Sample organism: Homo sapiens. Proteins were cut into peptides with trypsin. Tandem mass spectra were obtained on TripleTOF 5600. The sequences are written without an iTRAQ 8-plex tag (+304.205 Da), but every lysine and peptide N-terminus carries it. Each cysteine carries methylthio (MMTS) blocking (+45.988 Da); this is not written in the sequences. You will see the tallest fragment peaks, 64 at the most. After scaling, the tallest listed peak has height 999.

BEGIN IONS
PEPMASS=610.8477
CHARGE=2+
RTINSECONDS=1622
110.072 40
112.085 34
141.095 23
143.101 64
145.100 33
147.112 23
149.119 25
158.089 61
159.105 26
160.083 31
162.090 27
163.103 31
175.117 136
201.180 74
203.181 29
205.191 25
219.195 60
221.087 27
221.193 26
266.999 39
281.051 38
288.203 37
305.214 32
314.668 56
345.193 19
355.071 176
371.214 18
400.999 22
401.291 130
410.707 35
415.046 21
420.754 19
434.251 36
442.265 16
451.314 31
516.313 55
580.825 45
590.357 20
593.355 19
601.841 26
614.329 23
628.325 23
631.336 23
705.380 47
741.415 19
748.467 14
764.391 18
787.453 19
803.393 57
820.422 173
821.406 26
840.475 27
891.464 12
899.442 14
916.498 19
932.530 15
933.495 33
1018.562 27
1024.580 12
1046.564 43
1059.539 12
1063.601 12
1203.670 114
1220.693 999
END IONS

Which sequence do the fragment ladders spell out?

The precursor at m/z 610.8477 with charge 2+ has a neutral mass of 1219.681 Da.

y ladder (C-terminus first), start = water + proton (19.018):
y1 175.117: +156.099 = R
y2 288.203: +113.086 = L/I
y3 401.291: +113.088 = L/I
y4 516.313: +115.022 = D
y5 631.336: +115.023 = D
y6 787.453: +156.117 = R
Last y ion to MH+: 433.24 = E with the terminal +304.21

The b series is read from the N-terminus and starts from a proton (1.007):
b1 434.251: +433.244 = E with the terminal +304.21
b2 590.357: +156.106 = R
b3 705.380: +115.023 = D
b4 820.422: +115.042 = D
b5 933.495: +113.073 = L/I
b6 1046.564: +113.069 = L/I
From the last b ion to the whole peptide (MH+ - H2O): 156.11 = R

Spectrum assigned to ERDDILR (calc. 1219.683 Da). Note that the steps do not separate L from I.

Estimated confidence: 99%
Fragment assignments:
1220.693,precursor+
820.422,b4+
175.117,y1+
401.291,y3+
803.393,b4-NH3+
516.313,y4+
705.380,b3+
1046.564,b6+
288.203,y2+
434.251,b1+
410.707,b4++
112.085,imm(R-NH3)
933.495,b5+
305.214,whole tag
601.841,precursor-H2O++
631.336,y5+
590.357,b2+
787.453,y6+